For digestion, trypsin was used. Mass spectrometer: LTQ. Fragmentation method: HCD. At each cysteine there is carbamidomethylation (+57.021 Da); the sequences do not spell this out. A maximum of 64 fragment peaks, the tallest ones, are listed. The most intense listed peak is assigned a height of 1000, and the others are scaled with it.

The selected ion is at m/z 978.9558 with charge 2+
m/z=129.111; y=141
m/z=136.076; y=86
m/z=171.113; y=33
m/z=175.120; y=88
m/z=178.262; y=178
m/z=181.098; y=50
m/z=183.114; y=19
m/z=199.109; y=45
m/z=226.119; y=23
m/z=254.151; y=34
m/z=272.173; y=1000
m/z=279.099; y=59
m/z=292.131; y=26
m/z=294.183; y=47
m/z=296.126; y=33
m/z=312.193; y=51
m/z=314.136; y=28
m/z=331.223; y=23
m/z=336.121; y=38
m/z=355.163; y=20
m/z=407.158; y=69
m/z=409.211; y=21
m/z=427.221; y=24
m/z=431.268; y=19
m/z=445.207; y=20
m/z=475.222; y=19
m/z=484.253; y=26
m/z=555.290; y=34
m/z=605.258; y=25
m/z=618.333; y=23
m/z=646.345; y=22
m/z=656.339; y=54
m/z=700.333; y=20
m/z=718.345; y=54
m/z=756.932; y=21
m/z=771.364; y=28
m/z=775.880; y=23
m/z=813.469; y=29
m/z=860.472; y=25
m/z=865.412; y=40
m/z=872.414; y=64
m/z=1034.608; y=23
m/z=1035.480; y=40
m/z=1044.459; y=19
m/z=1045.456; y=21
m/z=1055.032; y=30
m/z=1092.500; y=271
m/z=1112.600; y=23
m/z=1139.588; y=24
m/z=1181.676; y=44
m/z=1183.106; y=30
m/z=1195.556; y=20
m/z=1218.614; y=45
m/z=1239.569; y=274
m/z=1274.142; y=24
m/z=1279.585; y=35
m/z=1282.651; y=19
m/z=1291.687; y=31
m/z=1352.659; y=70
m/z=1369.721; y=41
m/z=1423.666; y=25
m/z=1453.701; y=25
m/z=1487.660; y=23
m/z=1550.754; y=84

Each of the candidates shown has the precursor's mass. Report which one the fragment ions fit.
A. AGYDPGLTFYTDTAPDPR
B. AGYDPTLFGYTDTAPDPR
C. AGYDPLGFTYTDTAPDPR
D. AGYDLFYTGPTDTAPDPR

B, AGYDPTLFGYTDTAPDPR. b and y ions matched: 13 for A, 19 for B, 13 for C and 11 for D.

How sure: 0.99
Ions assigned:
m/z 175.120: y1
m/z 272.173: y2
m/z 484.253: y4
m/z 555.290: y5
m/z 656.339: y6
m/z 771.364: y7
m/z 872.414: y8
m/z 1035.480: y9
m/z 1092.500: y10
m/z 1239.569: y11
m/z 1352.659: y12
m/z 1453.701: y13
m/z 1550.754: y14
m/z 775.880: y14++
m/z 292.131: b3
m/z 407.158: b4
m/z 605.258: b6
m/z 718.345: b7
m/z 865.412: b8
m/z 700.333: b7-H2O
m/z 171.113: int PT-CO
m/z 181.098: int PT-H2O
m/z 199.109: int PT
m/z 279.099: int YD
m/z 294.183: int PTL-H2O
m/z 296.126: int DPT-H2O
m/z 312.193: int PTL
m/z 314.136: int DPT
m/z 336.121: int GYD
m/z 427.221: int DPTL
m/z 136.076: imm Y